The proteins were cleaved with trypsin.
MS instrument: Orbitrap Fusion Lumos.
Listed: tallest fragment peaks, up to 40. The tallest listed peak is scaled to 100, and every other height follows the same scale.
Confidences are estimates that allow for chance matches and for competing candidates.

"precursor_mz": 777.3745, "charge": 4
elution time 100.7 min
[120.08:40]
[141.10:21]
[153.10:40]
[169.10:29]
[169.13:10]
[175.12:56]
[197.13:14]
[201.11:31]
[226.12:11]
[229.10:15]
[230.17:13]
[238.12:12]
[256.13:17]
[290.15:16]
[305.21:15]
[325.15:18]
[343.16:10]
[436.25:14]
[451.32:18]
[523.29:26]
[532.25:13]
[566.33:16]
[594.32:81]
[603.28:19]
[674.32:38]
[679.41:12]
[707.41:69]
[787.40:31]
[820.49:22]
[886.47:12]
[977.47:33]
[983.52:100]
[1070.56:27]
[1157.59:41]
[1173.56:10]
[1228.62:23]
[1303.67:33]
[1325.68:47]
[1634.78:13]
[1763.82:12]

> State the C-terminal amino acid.
Residue: arginine (R).

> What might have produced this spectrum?
* (+304.21)-MSAIIFTC(+57.02)DESEDIGRPQVFSEDR, 0.99

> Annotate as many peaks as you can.
Imm-F 120.08; y1 175.12; internal PQ 226.12; y2 290.15; whole tag 305.21; b1 436.25; b2 523.29; a3 566.33; b3 594.32; a4 679.41; b4 707.41; b5 820.49; y8 977.47; y10-NH3 1173.56; y11 1303.67; y14 1634.78; y15 1763.82

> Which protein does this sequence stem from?
Cation-independent mannose-6-phosphate receptor (Igf2r, Q07113), residues 1943 to 1966.

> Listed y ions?
y1, y2, y8, y11, y14 and y15.